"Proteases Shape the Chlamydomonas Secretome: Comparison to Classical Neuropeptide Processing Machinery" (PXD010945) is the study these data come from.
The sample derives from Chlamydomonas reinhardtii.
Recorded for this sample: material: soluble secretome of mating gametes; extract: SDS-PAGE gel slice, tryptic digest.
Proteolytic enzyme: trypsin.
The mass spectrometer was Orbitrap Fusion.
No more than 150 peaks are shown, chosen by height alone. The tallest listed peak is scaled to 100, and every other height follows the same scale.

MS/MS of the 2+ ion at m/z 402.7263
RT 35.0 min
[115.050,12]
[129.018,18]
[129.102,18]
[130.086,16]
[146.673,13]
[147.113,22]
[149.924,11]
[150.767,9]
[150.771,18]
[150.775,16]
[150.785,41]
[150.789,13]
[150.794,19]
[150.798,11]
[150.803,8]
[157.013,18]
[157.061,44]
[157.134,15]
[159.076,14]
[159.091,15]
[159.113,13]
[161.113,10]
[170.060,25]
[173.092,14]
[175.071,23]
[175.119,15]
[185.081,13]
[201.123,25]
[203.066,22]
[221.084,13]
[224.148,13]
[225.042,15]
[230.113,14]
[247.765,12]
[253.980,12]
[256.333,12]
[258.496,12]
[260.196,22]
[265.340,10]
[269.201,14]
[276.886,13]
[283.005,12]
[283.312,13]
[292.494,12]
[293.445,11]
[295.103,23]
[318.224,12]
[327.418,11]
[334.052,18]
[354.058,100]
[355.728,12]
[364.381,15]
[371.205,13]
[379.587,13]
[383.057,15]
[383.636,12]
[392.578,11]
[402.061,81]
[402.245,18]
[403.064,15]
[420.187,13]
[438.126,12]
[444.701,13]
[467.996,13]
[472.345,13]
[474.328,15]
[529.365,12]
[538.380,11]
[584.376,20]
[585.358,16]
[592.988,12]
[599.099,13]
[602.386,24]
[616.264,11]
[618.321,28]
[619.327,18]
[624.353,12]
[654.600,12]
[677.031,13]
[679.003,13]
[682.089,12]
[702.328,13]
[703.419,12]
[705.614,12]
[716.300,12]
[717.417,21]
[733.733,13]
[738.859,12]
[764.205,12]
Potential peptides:
* SDQTLLK	90%
Chemical formula: C34H61N9O13 | Calculated monoisotopic mass: 803.4389 Da | Precursor error: -1.0 ppm | Intensity explained: 15% | Order taken from the database: T4-L5
Peak annotations:
- y1, 147.11
- y2, 260.20
- y4, 474.33
- y5, 602.39
- y6, 717.42
- b2, 203.07
- y1-H2O, 129.10
- y1-NH3, 130.09
- y5-H2O, 584.38
- y5-NH3, 585.36
- a2, 175.07